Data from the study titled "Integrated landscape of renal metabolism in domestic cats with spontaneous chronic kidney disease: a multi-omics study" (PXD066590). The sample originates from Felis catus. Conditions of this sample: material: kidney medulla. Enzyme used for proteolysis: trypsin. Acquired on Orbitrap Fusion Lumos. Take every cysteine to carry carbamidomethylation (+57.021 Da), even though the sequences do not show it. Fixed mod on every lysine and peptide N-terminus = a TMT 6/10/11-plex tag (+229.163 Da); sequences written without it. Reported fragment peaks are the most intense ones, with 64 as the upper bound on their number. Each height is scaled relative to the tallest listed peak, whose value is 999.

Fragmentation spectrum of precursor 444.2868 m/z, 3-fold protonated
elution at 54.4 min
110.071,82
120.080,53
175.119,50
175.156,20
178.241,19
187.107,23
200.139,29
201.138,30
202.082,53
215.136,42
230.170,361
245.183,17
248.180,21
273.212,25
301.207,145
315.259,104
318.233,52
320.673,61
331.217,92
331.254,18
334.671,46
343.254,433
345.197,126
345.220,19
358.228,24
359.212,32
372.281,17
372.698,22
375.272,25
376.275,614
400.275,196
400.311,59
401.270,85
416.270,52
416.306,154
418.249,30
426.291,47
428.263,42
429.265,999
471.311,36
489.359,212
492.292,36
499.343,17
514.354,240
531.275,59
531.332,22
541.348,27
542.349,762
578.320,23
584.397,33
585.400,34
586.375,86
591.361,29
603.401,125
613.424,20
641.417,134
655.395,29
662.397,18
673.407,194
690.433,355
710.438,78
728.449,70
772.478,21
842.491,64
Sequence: AQIVSNLK, 99%
Mods: only the fixed ones | Formula: C54[13C]8H109N13[15N]2O16 | Calculated monoisotopic mass: 1329.8386 Da | Precursor error: -0.0 ppm | Bond coverage: 7 of 7 | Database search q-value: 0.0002 | Organism: Felis catus
What each peak is: internal-VS (187.11), internal-SN (202.08), tag ion (230.17), y(2)^2 (245.18), a(1) (273.21), b(1) (301.21), y(1) (376.28), a(2) (401.27), b(2) (429.27), y(2) (489.36), a(3) (514.35), b(3) (542.35), y(3)-17 (586.38), y(3) (603.40), a(4) (613.42), b(4) (641.42), y(4)-17 (673.41), y(4) (690.43), b(5)-18 (710.44), b(5) (728.45), y(5)-17 (772.48), b(6) (842.49)